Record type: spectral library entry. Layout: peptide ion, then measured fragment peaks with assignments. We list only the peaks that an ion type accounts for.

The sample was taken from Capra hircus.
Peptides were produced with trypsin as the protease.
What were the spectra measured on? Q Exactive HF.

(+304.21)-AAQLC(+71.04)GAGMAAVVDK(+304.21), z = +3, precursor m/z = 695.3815
101.071	7	immonium Q
104.053	57	immonium M
129.066	6	internal GA
143.082	4	internal AA
143.119	7	internal AV-CO
161.074	5	internal GM-CO
171.112	6	internal AV
171.149	9	internal VV-CO
175.089	4	internal MA-CO
186.087	7	internal GAG
189.069	9	internal GM
199.144	3	internal VV
200.103	3	internal AQ
203.085	4	internal MA
232.075	4	internal C(+71.04)G
242.150	5	internal QL
260.106	9	internal AGM
274.121	4	internal MAA
303.112	8	internal C(+71.04)GA
305.208	15	tag ion
348.251	3	a1
360.132	7	internal C(+71.04)GAG
376.245	32	b1
447.285	27	b2
451.313	75	y1
547.346	7	a3
566.340	53	y2
575.340	81	b3
660.431	8	a4
665.408	56	y3
688.424	66	b4
764.476	21	y4
835.511	16	y5
862.472	22	b5
906.553	10	y6
919.492	30	b6
962.533	7	a7
990.529	20	b7
1047.550	100	b8
1178.591	9	b9
1249.624	6	b10
1320.677	5	b11
Probability correct: 90%

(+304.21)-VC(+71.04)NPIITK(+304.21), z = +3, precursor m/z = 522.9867
183.149	28	internal PI-CO
211.144	6	internal PI
289.096	9	internal C(+71.04)N
305.208	23	tag ion
376.282	6	a1
404.276	52	b1
451.314	25	y1
534.352	2	y2-H2O
550.326	5	a2
552.361	33	y2
578.322	14	b2
665.447	30	y3
692.366	100	b3
778.522	1	y4
789.414	5	b4
875.580	1	y5
902.493	4	b5
Probability correct: 90%

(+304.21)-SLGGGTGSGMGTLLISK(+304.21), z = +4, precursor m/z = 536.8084
104.053	78	immonium M
305.208	29	tag ion
392.240	89	b1
451.314	100	y1
477.332	16	a2
487.313	19	b2-H2O
505.325	50	b2
520.334	9	y2-H2O
562.346	44	b3
619.368	36	b4
633.419	6	y3-H2O
651.429	79	y3
676.387	46	b5
777.434	21	b6
816.448	9	b7-H2O
834.462	15	b7
903.481	14	b8-H2O
921.484	7	b8
960.502	72	b9-H2O
978.509	44	b9
1091.546	12	b10-H2O
1109.556	12	b10
1249.614	17	b12-H2O
Probability correct: 99%